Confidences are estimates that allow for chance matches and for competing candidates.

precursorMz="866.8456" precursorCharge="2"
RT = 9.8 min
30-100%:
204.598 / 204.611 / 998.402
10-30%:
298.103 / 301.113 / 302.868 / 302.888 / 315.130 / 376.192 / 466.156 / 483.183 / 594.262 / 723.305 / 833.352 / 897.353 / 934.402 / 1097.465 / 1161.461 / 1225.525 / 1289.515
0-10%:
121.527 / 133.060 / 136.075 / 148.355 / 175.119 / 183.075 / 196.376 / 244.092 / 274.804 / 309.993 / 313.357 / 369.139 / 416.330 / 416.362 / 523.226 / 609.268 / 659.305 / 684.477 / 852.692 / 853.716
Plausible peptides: {"EADQGAYTC[Propionamide]EAM[Oxidation]NSR": "highly likely"}
Chemical formula: C67H105N21O29S2; Precursor error: -3.6 ppm; Matched intensity: 52%; Backbone bonds with an ion: 9 of 14; Observed mass: 1731.677 Da; Order taken from the database: E1-Q4, G5-A6, N13-S14
Fragment matches:
998.402 y8
1161.461 y9
897.353 y7
483.183 b5-H2O
1097.465 y9-CH4SO
1225.525 y11-CH4SO
833.352 y7-CH4SO
934.402 y8-CH4SO
1289.515 y11
594.262 y5
298.103 b3-H2O
301.113 internal DQG
376.192 y3
723.305 y6
315.130 internal ADQ
183.075 b2-H2O
523.226 y4
136.075 immonium Y
175.119 y1
659.305 y6-CH4SO

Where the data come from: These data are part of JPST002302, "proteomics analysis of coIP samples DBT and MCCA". The specimen is from Mus musculus. Peptides were generated by digestion with trypsin. Instrument: Q Exactive, HCD.